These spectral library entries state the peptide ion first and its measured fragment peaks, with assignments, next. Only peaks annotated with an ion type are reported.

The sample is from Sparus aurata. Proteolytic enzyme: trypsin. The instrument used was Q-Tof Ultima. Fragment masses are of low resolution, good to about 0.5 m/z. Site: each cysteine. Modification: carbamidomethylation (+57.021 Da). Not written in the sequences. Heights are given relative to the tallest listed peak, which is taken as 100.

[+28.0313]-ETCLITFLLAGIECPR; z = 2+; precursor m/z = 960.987
241.09 12 b2-H2O
255.16 21 y2-NH3
272.18 17 y2
401.13 51 b3-H2O
415.20 21 y3-NH3
419.14 77 b3
432.22 57 y3
504.24 14 a4
514.24 15 b4-H2O
532.23 86 b4
543.31 17 y4-H2O
561.27 22 y4
645.32 35 b5
674.35 19 y5
728.36 66 b6-H2O
731.38 100 y6
746.36 15 b6
802.42 81 y7
875.44 49 b7-H2O
893.51 17 b7
915.51 56 y8
1006.54 16 b8
1028.60 45 y9
1175.68 37 y10
1276.71 72 y11
1389.79 19 y12
1390.84 14 y12 isotope
Certainty: 0.90